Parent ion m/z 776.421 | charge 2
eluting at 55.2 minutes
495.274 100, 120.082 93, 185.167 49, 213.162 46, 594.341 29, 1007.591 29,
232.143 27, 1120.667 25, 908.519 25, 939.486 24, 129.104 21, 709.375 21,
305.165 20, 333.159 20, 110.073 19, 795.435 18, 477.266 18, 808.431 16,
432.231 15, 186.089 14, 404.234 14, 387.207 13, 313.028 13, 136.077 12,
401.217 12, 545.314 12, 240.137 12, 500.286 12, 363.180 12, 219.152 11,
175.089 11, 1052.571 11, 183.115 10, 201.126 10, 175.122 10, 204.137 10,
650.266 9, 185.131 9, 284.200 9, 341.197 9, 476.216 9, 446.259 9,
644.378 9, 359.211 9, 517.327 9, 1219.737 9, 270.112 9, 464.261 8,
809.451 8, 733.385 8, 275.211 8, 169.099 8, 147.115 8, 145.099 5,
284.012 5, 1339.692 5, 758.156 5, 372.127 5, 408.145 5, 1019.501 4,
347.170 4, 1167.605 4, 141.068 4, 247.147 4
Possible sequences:
* VLATDLMVDVPGHGK (0.99)
Mods: none; Intensity explained: 39%; Backbone bonds with an ion: 12 of 14; From protein: Trans-3-hydroxy-L-proline dehydratase (L3HYPDH, Q96EM0); Species: Homo sapiens; Observed mass: 1550.827 Da
Peak labels: 110.073 = imm(H), 129.104 = y1-H2O, 147.115 = y1, 185.167 = a2, 204.137 = y2, 213.162 = b2, 284.200 = b3, 341.197 = y3, 495.274 = y5, 500.286 = b5, 594.341 = y6, 709.375 = y7, 808.431 = y8, 939.486 = y9, 1052.571 = y10, 1167.605 = y11, 1339.692 = y13

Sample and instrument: The sample material stems from Homo sapiens. Acquired with HCD fragmentation.